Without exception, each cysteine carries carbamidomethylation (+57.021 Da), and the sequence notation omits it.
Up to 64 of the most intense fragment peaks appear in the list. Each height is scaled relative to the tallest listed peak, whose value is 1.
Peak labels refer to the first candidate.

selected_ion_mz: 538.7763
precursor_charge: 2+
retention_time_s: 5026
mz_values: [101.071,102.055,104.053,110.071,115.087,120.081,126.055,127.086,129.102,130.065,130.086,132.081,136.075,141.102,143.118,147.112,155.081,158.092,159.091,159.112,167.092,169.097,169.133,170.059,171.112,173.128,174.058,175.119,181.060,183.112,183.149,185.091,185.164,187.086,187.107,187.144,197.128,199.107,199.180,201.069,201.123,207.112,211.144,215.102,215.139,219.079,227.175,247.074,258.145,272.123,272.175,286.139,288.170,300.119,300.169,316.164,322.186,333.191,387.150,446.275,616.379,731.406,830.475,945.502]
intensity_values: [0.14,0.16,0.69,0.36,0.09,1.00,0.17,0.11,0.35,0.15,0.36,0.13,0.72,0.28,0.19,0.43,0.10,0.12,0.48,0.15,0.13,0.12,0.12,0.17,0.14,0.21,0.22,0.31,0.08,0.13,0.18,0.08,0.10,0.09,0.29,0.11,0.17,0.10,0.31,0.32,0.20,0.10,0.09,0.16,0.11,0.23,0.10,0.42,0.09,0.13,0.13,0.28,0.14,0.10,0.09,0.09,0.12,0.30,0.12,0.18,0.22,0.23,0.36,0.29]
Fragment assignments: 147.112 -> y1 +K, 333.191 -> y2 +W, 446.275 -> y3 +L, 616.379 -> y5 +GI, 731.406 -> y6 +D, 830.475 -> y7 +V, 945.502 -> y8 +D, 247.074 -> b2 +MD, 129.102 -> y1-H2O, 130.086 -> y1-NH3, 316.164 -> y2-NH3, 219.079 -> a2, 272.123 -> int VDG, 286.139 -> int DGI, 387.150 -> int DVDG, 104.053 -> M immonium, 159.091 -> W immonium
Candidate: MDVDGILWK [very strong]
Modified residues: none
Elemental formula: C49H77N11O14S
Calculated mass: 1075.5372 Da
Bonds covered: 7 of 8
Source protein: NudC domain-containing protein 1 (Bm4688, A0A0I9R2R9)
Residues: 470-478
Observed mass: 1075.538 Da

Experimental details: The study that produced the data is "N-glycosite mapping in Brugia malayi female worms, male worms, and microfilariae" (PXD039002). The biological material was derived from Brugia malayi. Conditions of this sample: material: microfilariae; time: microfilariae; treatment: PNGase F deglycosylation in 18O water; extract: total tryptic peptides (no enrichment). Enzyme used for proteolysis: trypsin. Fragmentation was carried out by HCD, with Q Exactive as the instrument.